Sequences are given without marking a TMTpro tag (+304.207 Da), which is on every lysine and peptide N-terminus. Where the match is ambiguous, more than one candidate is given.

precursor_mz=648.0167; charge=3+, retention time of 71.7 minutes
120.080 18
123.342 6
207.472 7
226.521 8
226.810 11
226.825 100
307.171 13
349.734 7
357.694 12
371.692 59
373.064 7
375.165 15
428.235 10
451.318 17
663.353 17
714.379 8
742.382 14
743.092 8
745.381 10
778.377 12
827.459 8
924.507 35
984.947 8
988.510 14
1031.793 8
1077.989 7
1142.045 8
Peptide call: HNGEIVPLDDIM[Oxidation]LR
Estimated probability: 90%
Mods: oxidation on M12
Elemental formula: C78[13C]7H141N21[15N]2O26S
Intensity explained: 43%
Precursor neutral mass: 1941.028 Da
Annotation:
b3++	307.171
b4++	371.692
b5++	428.235
y5	663.353
a4	714.379
b4	742.382
y6	778.377
y7-CH4SO	827.459
y8-CH4SO	924.507
y8	988.510

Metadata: The proteins had been digested by trypsin. Analysis was carried out on Orbitrap Fusion Lumos.